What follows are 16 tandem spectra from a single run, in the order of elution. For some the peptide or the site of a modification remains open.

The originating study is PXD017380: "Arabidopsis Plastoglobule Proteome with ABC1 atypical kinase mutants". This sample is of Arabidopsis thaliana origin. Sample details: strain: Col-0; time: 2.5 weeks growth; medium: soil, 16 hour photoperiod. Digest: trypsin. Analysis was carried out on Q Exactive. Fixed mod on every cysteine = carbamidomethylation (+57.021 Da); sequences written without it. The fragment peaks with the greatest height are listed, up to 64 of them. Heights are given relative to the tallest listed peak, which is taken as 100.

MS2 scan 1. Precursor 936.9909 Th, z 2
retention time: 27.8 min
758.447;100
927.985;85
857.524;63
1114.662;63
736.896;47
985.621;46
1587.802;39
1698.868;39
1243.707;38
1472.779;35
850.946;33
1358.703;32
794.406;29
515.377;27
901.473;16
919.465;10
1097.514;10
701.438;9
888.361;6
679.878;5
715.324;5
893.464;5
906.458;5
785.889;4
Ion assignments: 515.377 [y4] | 679.878 [y12++] | 701.438 [y6] | 736.896 [y13++] | 758.447 [y7] | 785.889 [b15++] | 794.406 [y14++] | 850.946 [y15++] | 857.524 [y8] | 888.361 [b8] | 901.473 [y16++] | 927.985 [precursor-H2O++] | 985.621 [y9] | 1097.514 [b10-H2O] | 1114.662 [y10] | 1243.707 [y11] | 1472.779 [y13] | 1587.802 [y14] | 1698.868 [b16]
Proposed sequence: ATLDNDEEKVGADIVKR
How sure: near certain, 99%
Precursor error: +4.5 ppm
Organism: Arabidopsis thaliana

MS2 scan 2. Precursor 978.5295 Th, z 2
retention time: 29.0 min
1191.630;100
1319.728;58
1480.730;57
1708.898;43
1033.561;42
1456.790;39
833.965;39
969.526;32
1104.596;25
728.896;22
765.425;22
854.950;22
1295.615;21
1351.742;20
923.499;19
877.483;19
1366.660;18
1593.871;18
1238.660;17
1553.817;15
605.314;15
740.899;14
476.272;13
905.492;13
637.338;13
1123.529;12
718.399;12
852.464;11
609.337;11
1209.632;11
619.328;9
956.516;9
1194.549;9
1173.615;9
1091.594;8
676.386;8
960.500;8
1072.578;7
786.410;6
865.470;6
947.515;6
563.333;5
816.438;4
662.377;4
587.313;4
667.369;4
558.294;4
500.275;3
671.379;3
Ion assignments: 476.272 [y4] | 500.275 [b5] | 558.294 [PAFIE internal] | 563.333 [PIHKS internal] | 587.313 [y5-H2O] | 605.314 [y5] | 609.337 [a6] | 619.328 [b6-H2O] | 637.338 [b6] | 667.369 [b13-H2O++] | 671.379 [PAFIEL internal] | 718.399 [y6] | 728.896 [y13++] | 740.899 [b14++] | 765.425 [b7] | 833.965 [y15++] | 852.464 [b8] | 854.950 [b16++] | 865.470 [y7] | 877.483 [y16++] | 905.492 [b9-H2O] | 923.499 [b9] | 969.526 [precursor-H2O++] | 1033.561 [y9] | 1091.594 [b11] | 1104.596 [y10] | 1173.615 [y11-H2O] | 1191.630 [y11] | 1238.660 [b12] | 1319.728 [y12] | 1351.742 [b13] | 1456.790 [y13] | 1593.871 [b15] | 1708.898 [b16]
Proposed sequence: TTSPIHKSAPAFIELDTK
How sure: near certain, 99%
Precursor error: +4.1 ppm
Organism: Arabidopsis thaliana

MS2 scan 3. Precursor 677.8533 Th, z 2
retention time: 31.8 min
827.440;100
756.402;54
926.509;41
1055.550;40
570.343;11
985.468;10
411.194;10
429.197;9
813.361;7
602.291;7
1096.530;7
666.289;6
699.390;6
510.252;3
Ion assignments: 429.197 [b4] | 510.252 [b5-H2O] | 570.343 [y5] | 756.402 [y7] | 827.440 [y8] | 926.509 [y9] | 1055.550 [y10]
Proposed sequence: EGIEVAGENALPR
How sure: near certain, 99%
Precursor error: +2.4 ppm

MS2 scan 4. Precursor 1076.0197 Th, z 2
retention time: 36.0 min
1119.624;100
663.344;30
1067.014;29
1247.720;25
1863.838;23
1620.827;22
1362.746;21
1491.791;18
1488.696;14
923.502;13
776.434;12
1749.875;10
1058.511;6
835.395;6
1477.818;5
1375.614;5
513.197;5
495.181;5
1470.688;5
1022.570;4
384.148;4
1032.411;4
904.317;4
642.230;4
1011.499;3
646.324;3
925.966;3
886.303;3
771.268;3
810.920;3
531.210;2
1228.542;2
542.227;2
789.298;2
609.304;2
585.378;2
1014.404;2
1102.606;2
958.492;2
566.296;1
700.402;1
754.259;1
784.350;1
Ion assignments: 513.197 [b5-H2O] | 531.210 [b5] | 566.296 [y4] | 646.324 [y5-NH3] | 663.344 [y5] | 776.434 [y6] | 789.298 [b7] | 810.920 [y13++] | 886.303 [b8-H2O] | 904.317 [b8] | 923.502 [y7] | 925.966 [y15++] | 1011.499 [y17++] | 1014.404 [b9-H2O] | 1022.570 [y8] | 1032.411 [b9] | 1067.014 [precursor-H2O++] | 1102.606 [y9-NH3] | 1119.624 [y9] | 1228.542 [b11] | 1247.720 [y10] | 1362.746 [y11] | 1375.614 [b12] | 1470.688 [b13-H2O] | 1488.696 [b13] | 1491.791 [y12] | 1620.827 [y13] | 1749.875 [y14] | 1863.838 [b16]
Proposed sequence: EGNTEEEDKPVFLPYDLR
How sure: near certain, 99%
Precursor error: +3.7 ppm

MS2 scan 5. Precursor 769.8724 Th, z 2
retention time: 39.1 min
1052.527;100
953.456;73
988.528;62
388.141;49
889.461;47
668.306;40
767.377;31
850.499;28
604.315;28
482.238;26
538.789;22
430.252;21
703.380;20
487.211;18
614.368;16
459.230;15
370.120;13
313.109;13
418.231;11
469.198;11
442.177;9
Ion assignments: 313.109 [b3-H2O] | 388.141 [b4] | 418.231 [y4-CH4SO] | 469.198 [b5-H2O] | 487.211 [b5] | 668.306 [y5] | 703.380 [y6-CH4SO] | 767.377 [y6] | 889.461 [y7-CH4SO] | 953.456 [y7] | 988.528 [y8-CH4SO] | 1052.527 [y8]
Proposed sequence: DSQGVVWVWM(+15.99)STK
How sure: very likely, 90%
Precursor error: +4.4 ppm

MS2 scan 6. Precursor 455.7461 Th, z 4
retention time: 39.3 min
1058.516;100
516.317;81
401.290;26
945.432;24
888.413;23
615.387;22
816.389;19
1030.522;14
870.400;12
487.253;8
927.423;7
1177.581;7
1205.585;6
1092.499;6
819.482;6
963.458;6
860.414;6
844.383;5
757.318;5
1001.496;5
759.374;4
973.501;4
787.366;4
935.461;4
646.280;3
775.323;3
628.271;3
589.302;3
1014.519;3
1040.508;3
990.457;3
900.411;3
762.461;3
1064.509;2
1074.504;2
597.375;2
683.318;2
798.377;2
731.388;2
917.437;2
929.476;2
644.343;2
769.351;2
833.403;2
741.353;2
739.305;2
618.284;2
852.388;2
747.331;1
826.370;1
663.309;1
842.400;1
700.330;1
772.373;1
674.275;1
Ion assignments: 401.290 [y3] | 516.317 [y4] | 597.375 [y5-H2O] | 615.387 [y5] | 700.330 [b6] | 759.374 [a7] | 762.461 [y6] | 769.351 [b7-H2O] | 787.366 [b7] | 819.482 [y7] | 860.414 [a8] | 870.400 [b8-H2O] | 888.413 [b8] | 973.501 [a9] | 1001.496 [b9] | 1030.522 [a10] | 1040.508 [b10-H2O] | 1058.516 [b10] | 1205.585 [b11]
Proposed sequence: LEGDRESTLGFVDLLR
How sure: near certain, 99%
Precursor error: +4.2 ppm
Organism: Arabidopsis thaliana

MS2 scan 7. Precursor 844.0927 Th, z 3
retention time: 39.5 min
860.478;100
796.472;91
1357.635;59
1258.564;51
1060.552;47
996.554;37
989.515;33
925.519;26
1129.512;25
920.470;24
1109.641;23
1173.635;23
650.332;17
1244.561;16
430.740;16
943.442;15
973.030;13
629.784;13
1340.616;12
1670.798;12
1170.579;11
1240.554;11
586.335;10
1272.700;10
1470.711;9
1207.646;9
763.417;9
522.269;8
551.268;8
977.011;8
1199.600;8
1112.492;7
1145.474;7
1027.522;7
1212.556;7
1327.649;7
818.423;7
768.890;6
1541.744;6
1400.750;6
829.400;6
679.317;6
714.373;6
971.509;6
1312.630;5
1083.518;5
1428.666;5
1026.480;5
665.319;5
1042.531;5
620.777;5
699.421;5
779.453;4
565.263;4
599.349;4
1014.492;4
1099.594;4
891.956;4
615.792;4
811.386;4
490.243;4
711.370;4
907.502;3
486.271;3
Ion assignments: 430.740 [y7++] | 522.269 [y4] | 565.263 [b9++] | 586.335 [y5-CH4SO] | 599.349 [b5] | 620.777 [b10-H2O++] | 629.784 [b10++] | 650.332 [y5] | 679.317 [b11++] | 699.421 [y6-CH4SO] | 714.373 [b6] | 763.417 [y6] | 796.472 [y7-CH4SO] | 811.386 [b7-H2O] | 829.400 [b7] | 860.478 [y7] | 925.519 [y8-CH4SO] | 943.442 [b8] | 971.509 [y8-H2O] | 989.515 [y8] | 996.554 [y9-CH4SO] | 1014.492 [y17-NH3++] | 1042.531 [y9-H2O] | 1060.552 [y9] | 1109.641 [y10-CH4SO] | 1112.492 [b9-NH3] | 1129.512 [b9] | 1173.635 [y10] | 1240.554 [b10-H2O] | 1258.564 [b10] | 1272.700 [y11] | 1340.616 [b11-NH3] | 1357.635 [b11] | 1470.711 [b12] | 1541.744 [b13] | 1670.798 [b14]
Proposed sequence: LKEDLDDNWEVLAEPIQTVM(+15.99)R
How sure: near certain, 99%
Precursor error: +5.6 ppm

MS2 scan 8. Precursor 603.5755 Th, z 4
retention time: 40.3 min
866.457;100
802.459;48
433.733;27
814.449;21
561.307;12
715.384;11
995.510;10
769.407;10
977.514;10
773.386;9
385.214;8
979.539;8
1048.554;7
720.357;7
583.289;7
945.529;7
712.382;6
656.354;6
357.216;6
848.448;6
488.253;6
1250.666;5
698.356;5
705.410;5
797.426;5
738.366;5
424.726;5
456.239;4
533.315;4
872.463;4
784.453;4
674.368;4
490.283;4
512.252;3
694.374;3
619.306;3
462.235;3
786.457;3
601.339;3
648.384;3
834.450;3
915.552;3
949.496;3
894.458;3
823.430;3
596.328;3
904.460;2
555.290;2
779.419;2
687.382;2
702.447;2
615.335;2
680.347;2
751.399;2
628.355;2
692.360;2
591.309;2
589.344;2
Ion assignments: 385.214 [y7++] | 433.733 [y8++] | 462.235 [b4] | 488.253 [PGVYA internal] | 490.283 [y9++] | 533.315 [a5] | 561.307 [b5] | 601.339 [PGVYAI internal] | 615.335 [y5] | 648.384 [y6-CH4SO] | 687.382 [a7] | 698.356 [b7-NH3] | 705.410 [y7-CH4SO] | 712.382 [y6] | 715.384 [b7] | 769.407 [y7] | 786.457 [a8] | 797.426 [b8-NH3] | 802.459 [y8-CH4SO] | 814.449 [b8] | 866.457 [y8] | 915.552 [y9-CH4SO] | 977.514 [b9] | 979.539 [y9] | 1048.554 [b10] | 1250.666 [y12]
Proposed sequence: FLSNVPGVYAIGDVIPGPM(+15.99)LAHK
How sure: near certain, 99%
Precursor error: +0.4 ppm

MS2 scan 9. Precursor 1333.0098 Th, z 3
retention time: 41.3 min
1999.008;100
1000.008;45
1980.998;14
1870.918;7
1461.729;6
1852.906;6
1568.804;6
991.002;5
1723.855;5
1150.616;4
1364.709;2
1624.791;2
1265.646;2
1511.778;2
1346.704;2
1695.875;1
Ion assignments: 991.002 [b19-H2O++] | 1000.008 [b19++] | 1568.804 [b15] | 1980.998 [b19-H2O] | 1999.008 [b19]
Proposed sequence: (+42.01)-AANGLMAASSVFLHRPVHPHFSFSSRTNQM(+15.99)VPLGFK
How sure: long shot, 25%
Not ruled out: FLPRETNFPSLDVLRMDNNLFTGNIGGGLSNSTMLR, long shot, 15%; (+42.01)-AANGLM(+15.99)AASSVFLHRPVHPHFSFSSRTNQMVPLGFK, long shot, 15%

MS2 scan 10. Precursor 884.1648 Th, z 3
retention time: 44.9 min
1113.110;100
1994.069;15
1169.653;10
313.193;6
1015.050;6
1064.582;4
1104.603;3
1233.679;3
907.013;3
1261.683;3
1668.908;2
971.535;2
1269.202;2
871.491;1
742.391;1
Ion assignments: 742.391 [y7] | 871.491 [y16++] | 907.013 [y17++] | 971.535 [y18++] | 1015.050 [y19++] | 1064.582 [y20++] | 1104.603 [y21-NH3++] | 1113.110 [y21++] | 1169.653 [y22++] | 1233.679 [y23++] | 1269.202 [y24++]
Proposed sequence: IAQIPVSEAYLGRVINALANPIDGR
How sure: very likely, 90%
Precursor error: +4.7 ppm
Organism: Arabidopsis thaliana

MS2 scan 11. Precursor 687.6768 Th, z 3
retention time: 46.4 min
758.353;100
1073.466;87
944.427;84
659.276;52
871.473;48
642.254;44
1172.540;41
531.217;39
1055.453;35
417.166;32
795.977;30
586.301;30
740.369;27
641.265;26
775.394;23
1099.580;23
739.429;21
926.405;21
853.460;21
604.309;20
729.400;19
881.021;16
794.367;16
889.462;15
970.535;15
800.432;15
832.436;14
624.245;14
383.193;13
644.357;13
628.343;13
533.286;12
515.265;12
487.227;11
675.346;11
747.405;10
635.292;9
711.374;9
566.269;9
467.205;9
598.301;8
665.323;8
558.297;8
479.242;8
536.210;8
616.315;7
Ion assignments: 417.166 [y4] | 487.227 [b6-H2O] | 531.217 [y5] | 586.301 [b7-H2O] | 604.309 [b7] | 641.265 [y6-H2O] | 642.254 [y6-NH3] | 659.276 [y6] | 675.346 [b8] | 758.353 [y7] | 871.473 [b10-H2O] | 926.405 [y8-H2O] | 944.427 [y8] | 970.535 [b11-H2O] | 1055.453 [y9-H2O] | 1073.466 [y9] | 1099.580 [b12-H2O] | 1172.540 [y10]
Proposed sequence: AATGFGVATLVEWVQNHSSS
How sure: very likely, 90%
Precursor error: +5.9 ppm

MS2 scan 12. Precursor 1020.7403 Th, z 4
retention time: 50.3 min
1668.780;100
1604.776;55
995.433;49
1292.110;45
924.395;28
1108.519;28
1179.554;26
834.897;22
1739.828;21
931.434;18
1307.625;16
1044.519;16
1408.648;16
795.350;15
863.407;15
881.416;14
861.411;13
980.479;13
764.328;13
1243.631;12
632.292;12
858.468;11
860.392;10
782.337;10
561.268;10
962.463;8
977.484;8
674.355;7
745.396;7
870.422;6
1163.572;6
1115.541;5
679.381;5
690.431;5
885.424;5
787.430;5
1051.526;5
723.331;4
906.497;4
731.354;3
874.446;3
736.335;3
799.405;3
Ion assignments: 561.268 [PYTGAA internal] | 632.292 [y4] | 674.355 [PATLQY internal] | 731.354 [y5-CH4SO] | 764.328 [b7-H2O] | 782.337 [b7] | 795.350 [y5] | 834.897 [y14++] | 860.392 [y6-CH4SO] | 861.411 [y15-H2O++] | 863.407 [b8-H2O] | 870.422 [y15++] | 881.416 [b8] | 924.395 [y6] | 931.434 [y7-CH4SO] | 962.463 [b9-H2O] | 980.479 [b9] | 995.433 [y7] | 1044.519 [y8-CH4SO] | 1051.526 [b10] | 1108.519 [y8] | 1179.554 [y9] | 1307.625 [y11] | 1408.648 [y12] | 1604.776 [y14-CH4SO] | 1668.780 [y14] | 1739.828 [y15]
Proposed sequence: GAM(+15.99)EYTIVVAETADSPATLQYLAPYTGAALAEYFM(+15.99)YR
How sure: very likely, 90%
Precursor error: +2.5 ppm
Organism: Arabidopsis thaliana

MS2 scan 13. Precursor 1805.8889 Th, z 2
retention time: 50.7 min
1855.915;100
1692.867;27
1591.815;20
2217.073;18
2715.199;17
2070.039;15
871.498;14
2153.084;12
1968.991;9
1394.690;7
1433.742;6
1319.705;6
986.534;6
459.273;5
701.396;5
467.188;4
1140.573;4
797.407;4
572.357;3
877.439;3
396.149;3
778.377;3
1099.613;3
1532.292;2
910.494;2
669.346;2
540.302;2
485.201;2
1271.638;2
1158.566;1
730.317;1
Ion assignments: 396.149 [b4-H2O] | 459.273 [y4] | 467.188 [b5-H2O] | 485.201 [b5] | 540.302 [PLTVE internal] | 572.357 [y5] | 669.346 [PLTVEE internal] | 701.396 [y6] | 778.377 [b8-H2O] | 871.498 [y8] | 877.439 [b9-H2O] | 986.534 [y9] | 1099.613 [y10] | 1319.705 [y12] | 1394.690 [b13] | 1433.742 [y13] | 1591.815 [y15] | 1692.867 [y16] | 1855.915 [y17] | 1968.991 [y18] | 2070.039 [y19] | 2153.084 [y20-CH4SO] | 2217.073 [y20]
Proposed sequence: (-17.03)-QSQSAPLTVEEQIM(+15.99)TIYTGTNGYLDGLEIGQVR
How sure: very likely, 90%
Precursor error: +3.4 ppm
Organism: Arabidopsis thaliana

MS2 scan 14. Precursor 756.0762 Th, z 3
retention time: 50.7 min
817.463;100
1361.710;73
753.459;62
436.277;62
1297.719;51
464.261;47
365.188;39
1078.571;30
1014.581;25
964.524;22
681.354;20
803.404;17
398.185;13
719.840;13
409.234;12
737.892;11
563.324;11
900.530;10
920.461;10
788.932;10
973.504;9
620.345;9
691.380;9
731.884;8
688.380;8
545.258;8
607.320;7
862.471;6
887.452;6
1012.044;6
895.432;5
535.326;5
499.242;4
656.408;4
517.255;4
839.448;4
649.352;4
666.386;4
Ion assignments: 365.188 [b4] | 398.185 [PWN internal] | 409.234 [y7++] | 535.326 [a6] | 563.324 [b6] | 607.320 [y5] | 620.345 [b7] | 656.408 [y6-CH4SO] | 681.354 [y11++] | 691.380 [b8] | 731.884 [y12++] | 817.463 [y7] | 900.530 [y8-CH4SO] | 964.524 [y8] | 1014.581 [y9-CH4SO] | 1078.571 [y9] | 1297.719 [y11-CH4SO] | 1361.710 [y11]
Proposed sequence: (-17.03)-QPVGVVGAITPWNFPLAM(+15.99)ITR
How sure: near certain, 99%
Precursor error: +3.9 ppm

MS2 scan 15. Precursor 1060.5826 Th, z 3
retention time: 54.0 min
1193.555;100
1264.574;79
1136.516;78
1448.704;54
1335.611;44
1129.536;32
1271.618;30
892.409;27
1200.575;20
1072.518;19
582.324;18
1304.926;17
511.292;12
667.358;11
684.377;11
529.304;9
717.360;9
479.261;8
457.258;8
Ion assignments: 457.258 [y4] | 511.292 [b6-H2O] | 529.304 [b6] | 582.324 [b7-H2O] | 892.409 [y9] | 1136.516 [y11] | 1193.555 [y12] | 1264.574 [y13] | 1271.618 [y14-CH4SO] | 1335.611 [y14] | 1448.704 [y15]
Proposed sequence: GSLGTIAPLAIGLIVGANILAAGPFSGGSM(+15.99)NPAR
How sure: toss-up, 60%

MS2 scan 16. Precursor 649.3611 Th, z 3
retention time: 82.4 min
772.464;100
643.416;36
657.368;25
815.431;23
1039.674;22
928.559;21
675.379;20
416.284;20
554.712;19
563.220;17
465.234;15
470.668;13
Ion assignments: 416.284 [y4] | 643.416 [y7] | 657.368 [b6-H2O] | 675.379 [b6] | 772.464 [y8] | 815.431 [b8-H2O] | 928.559 [y10]
Proposed sequence: TPVYTIASNAGVEGAVIVGK
How sure: very likely, 90%
Precursor error: +4.8 ppm